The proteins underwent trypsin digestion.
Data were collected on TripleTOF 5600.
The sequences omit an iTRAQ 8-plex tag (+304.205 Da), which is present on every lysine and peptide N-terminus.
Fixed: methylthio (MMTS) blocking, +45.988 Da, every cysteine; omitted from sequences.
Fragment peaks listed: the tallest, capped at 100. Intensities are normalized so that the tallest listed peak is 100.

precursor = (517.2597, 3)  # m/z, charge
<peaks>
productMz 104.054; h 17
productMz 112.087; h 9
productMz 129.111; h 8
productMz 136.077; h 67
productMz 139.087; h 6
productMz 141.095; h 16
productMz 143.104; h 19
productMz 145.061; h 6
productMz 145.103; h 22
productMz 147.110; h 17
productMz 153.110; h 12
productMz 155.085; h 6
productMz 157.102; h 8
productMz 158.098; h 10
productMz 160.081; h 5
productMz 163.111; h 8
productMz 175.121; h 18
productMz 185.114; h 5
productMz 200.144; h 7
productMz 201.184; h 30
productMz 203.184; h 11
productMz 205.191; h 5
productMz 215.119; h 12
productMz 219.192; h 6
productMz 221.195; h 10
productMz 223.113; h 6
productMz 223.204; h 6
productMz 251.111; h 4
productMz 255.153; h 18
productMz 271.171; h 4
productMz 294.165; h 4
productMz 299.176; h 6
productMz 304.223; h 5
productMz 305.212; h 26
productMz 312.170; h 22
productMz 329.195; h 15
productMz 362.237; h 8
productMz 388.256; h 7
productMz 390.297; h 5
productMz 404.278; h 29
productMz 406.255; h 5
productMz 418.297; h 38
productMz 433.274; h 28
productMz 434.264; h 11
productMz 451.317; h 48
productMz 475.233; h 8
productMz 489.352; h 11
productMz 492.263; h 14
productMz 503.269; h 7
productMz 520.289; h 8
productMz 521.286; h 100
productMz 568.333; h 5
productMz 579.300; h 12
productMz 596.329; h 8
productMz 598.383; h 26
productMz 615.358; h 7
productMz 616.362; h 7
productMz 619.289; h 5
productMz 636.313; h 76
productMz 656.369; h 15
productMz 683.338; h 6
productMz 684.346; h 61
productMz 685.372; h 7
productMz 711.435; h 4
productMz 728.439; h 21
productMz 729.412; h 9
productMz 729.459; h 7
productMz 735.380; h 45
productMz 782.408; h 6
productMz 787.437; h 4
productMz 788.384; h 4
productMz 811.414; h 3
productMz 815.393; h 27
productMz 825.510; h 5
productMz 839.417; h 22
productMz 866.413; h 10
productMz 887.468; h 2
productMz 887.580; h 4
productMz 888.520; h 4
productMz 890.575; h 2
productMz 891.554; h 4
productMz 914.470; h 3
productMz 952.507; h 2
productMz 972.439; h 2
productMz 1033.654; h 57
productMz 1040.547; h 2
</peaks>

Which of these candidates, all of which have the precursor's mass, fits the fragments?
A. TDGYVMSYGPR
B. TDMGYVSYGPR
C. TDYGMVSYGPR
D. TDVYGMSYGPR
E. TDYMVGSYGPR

Best fit: E
Tally of matched b and y ions: 5 for A, 5 for B, 7 for C, 5 for D and 11 for E.

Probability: 99%
Interpreted peaks:
Imm-M 104.054
Imm-R-NH3 112.087
Imm-Y 136.077
y1 175.121
whole tag 305.212
y3-NH3 312.170
y3 329.195
b1 406.255
y4-NH3 475.233
y4 492.263
b2-H2O 503.269
b2 521.286
y6-NH3 619.289
y6 636.313
b3 684.346
y7 735.380
b4 815.393
y8 866.413
b5 914.470